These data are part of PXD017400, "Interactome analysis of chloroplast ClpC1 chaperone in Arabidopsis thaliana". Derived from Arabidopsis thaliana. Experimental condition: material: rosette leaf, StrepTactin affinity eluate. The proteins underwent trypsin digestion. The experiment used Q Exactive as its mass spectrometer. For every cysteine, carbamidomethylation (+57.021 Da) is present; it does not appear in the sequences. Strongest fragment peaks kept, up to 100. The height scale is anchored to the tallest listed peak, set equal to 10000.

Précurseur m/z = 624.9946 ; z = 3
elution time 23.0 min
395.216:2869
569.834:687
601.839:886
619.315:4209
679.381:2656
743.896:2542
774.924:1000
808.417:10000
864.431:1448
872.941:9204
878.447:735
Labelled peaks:
395.216 y6++
679.381 y12++
743.896 y13++ +E
808.417 y14++ +E
872.941 y15++ +E
864.431 y15-NH3++
619.315 p-NH3+++
Possible peptides: {"KEEEGVVVVDSEEIRR": "90%"}
PTMs: none
Error: +1.7 ppm
Share of listed intensity explained: 91%
Bond coverage: 5 of 15
Stretches of unproven order: G5-D10, S11-R16